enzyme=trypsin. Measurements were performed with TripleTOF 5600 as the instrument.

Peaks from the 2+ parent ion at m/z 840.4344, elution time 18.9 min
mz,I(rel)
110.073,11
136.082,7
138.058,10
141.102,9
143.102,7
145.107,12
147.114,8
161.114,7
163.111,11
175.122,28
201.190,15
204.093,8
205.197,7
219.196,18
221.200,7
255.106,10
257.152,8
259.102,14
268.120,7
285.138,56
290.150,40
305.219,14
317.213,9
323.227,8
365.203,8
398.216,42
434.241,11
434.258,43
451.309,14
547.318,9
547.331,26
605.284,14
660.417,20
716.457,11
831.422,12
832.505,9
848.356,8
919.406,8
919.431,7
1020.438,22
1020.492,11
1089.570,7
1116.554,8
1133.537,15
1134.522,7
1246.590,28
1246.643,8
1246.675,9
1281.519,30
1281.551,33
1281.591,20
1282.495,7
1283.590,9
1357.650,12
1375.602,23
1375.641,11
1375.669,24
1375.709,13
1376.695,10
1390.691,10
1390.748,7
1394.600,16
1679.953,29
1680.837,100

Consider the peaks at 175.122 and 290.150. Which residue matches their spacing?
Observed 115.028, residue mass 115.027, matched to aspartate (D).

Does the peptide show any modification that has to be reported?
Yes. Modification entry: an iTRAQ 8-plex tag on the N-terminus.

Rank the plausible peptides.
[iTRAQ8plex]-ELITANELSDDR [99%]

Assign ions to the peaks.
175.122 y1 +R
290.150 y2 +D
605.284 y5 +LSD
919.406 y8 +ANE
1133.537 y10 +IT
1246.643 y11 +L
434.258 b1 +[iTRAQ8plex]-E
547.331 b2 +L
660.417 b3 +I
832.505 b5 +TA
1390.748 b10
831.422 precursor-H2O++